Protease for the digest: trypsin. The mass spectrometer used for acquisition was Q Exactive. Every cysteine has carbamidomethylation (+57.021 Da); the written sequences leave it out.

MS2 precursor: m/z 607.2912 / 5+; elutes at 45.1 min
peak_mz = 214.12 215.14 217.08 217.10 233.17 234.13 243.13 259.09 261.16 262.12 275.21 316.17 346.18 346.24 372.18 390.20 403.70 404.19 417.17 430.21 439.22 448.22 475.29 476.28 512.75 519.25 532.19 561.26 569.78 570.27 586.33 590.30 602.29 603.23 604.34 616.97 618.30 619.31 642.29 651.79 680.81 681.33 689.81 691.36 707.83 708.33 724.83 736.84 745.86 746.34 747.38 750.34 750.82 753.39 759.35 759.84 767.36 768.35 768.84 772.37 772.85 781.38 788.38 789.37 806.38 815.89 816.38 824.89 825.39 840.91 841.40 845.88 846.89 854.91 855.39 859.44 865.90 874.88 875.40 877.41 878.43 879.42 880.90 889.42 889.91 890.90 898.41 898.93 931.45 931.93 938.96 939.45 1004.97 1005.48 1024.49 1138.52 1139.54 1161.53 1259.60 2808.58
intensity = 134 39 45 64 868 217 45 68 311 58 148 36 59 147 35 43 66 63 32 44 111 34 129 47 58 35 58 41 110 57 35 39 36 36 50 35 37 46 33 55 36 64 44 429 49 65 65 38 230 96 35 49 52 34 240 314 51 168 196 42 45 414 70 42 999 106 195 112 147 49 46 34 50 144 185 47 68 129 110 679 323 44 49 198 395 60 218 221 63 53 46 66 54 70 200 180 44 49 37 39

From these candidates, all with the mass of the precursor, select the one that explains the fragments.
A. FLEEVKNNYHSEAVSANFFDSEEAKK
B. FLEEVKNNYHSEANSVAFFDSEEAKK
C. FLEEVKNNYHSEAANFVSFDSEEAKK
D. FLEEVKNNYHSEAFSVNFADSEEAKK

(D)

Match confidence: high, 99%
Annotation:
214.12 int(VN)
215.14 int(LE-CO)
217.08 int(SE)
233.17 a2
234.13 int(NF-CO)
243.13 int(LE)
259.09 int(EE)
261.16 b2
262.12 int(NF)
275.21 y2
346.18 y6(2+)
346.24 y3
390.20 b3
403.70 y7(2+)
430.21 y8-H2O(2+)
439.22 y8(2+)
448.22 int(FSVN)
475.29 y4
512.75 y9(2+)
519.25 b4
561.26 y10-NH3(2+)
569.78 y10(2+)
570.27 b14(3+)
586.33 y5-H2O
604.34 y5
619.31 y11(2+)
681.33 b11(2+)
691.36 y6
736.84 b12-H2O(2+)
745.86 b12(2+)
772.37 b13-H2O(2+)
772.85 b13-NH3(2+)
781.38 b13(2+)
788.38 y7-H2O
789.37 y7-NH3
806.38 y7
845.88 b14-H2O(2+)
854.91 b14(2+)
877.41 y8
889.42 b15-H2O(2+)
889.91 b15-NH3(2+)
898.41 b15(2+)
938.96 b16-H2O(2+)
939.45 b16-NH3(2+)
1004.97 b17(2+)
1024.49 y9
1138.52 y10